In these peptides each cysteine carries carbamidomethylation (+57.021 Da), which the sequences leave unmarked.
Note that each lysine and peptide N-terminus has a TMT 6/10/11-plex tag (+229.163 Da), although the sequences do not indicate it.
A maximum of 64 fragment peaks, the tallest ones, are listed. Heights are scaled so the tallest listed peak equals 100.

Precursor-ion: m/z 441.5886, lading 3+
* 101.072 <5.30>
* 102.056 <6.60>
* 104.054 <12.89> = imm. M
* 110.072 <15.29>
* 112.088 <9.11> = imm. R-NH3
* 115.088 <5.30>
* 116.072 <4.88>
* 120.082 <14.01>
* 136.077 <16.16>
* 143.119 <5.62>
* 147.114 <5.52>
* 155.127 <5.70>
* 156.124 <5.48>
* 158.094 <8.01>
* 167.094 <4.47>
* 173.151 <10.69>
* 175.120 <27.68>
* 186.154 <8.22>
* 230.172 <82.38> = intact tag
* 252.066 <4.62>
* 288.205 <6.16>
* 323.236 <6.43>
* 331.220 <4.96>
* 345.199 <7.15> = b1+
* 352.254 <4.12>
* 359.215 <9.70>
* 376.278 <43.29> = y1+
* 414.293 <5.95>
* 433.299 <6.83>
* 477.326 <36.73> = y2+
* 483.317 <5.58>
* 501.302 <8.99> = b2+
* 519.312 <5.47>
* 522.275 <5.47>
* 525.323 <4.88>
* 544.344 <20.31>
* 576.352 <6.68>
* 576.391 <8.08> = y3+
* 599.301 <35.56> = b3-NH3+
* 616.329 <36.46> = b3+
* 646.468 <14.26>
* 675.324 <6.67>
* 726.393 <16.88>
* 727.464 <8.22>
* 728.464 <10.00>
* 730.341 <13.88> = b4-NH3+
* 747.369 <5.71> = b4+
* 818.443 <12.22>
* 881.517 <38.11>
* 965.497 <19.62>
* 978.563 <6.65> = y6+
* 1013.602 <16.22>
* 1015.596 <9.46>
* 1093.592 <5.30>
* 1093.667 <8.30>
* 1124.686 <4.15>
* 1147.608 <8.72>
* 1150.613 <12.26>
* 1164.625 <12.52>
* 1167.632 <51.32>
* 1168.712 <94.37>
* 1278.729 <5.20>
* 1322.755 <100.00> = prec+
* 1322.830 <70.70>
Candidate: DRDMVTK (firm)
Modifications: only the fixed ones; Bond coverage: 6 of 6; Protein match: Large ribosomal subunit protein bL17 (rplQ, Q0K646); Location: 72-78; Order not fixed by the main ion series: none

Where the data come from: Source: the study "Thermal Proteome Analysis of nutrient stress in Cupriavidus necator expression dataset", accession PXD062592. The sample material stems from Cupriavidus necator H16. Conditions of this sample: strain: H16; material: cells. Proteins were digested with trypsin. Instrument | Q Exactive. Processing: isotope clusters collapsed and converted to charge 1; other peaks left as measured.